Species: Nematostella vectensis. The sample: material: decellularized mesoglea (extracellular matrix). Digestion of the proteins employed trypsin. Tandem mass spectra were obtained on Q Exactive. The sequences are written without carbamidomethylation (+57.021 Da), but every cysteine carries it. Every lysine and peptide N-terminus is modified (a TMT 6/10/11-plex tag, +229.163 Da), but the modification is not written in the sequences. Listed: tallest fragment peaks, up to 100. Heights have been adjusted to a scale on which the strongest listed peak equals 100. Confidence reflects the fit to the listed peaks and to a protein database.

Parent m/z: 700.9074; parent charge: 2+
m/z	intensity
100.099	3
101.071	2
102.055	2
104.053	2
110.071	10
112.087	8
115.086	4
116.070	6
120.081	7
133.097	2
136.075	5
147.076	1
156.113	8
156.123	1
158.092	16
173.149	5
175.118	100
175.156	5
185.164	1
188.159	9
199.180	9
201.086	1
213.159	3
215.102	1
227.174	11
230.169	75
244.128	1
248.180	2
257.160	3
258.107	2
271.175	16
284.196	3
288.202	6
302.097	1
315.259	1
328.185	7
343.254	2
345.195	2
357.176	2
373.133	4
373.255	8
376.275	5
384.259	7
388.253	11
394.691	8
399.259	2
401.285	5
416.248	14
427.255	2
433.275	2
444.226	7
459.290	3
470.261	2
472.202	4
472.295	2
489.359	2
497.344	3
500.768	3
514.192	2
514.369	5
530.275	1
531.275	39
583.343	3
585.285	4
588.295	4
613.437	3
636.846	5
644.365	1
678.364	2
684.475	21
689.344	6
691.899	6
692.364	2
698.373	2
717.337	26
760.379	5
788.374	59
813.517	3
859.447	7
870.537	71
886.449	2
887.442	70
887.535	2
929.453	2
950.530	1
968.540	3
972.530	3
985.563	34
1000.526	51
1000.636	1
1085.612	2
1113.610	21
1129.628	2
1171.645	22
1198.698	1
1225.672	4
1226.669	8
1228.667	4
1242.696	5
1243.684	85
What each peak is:
- 175.12: y1 +R
- 288.20: y2 +L
- 401.29: y3 +L
- 514.37: y4 +L
- 613.44: y5 +V
- 684.48: y6 +A
- 813.52: y7 +E
- 870.54: y8 +G
- 985.56: y9 +D
- 416.25: b1 +W
- 531.28: b2 +D
- 588.30: b3 +G
- 717.34: b4 +E
- 788.37: b5 +A
- 887.44: b6 +V
- 1000.53: b7 +L
- 1113.61: b8 +L
- 158.09: y1-NH3
- 271.18: y2-NH3
- 384.26: y3-NH3
- 497.34: y4-NH3
- 427.26: y8-NH3++
- 968.54: y9-NH3
- 388.25: a1
- 689.34: a4
- 760.38: a5
- 859.45: a6
- 972.53: a7
- 1085.61: a8
- 691.90: prec-H2O++
- 185.16: int(VL-CO)
- 199.18: int(LL-CO)
- 201.09: int(EA)
- 213.16: int(VL)
- 227.17: int(LL)
- 258.11: int(GEA)
- 284.20: int(AVL)
- 302.10: int(DGE)
- 357.18: int(GEAV)
- 373.13: int(DGEA)
- 102.06: imm E
- 112.09: imm R-NH3
- 230.17: tag ion
Possible sequences:
1) WDGEAVLLLR (very high, 99%)
PTMs: only the fixed ones | Monoisotopic mass: 1399.8026 Da | Share of listed intensity explained: 72% | Bonds covered: 9 of 9 | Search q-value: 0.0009 | Protein's organism: Nematostella vectensis | Measured neutral mass: 1399.800 Da | Residues whose order the peaks leave open: none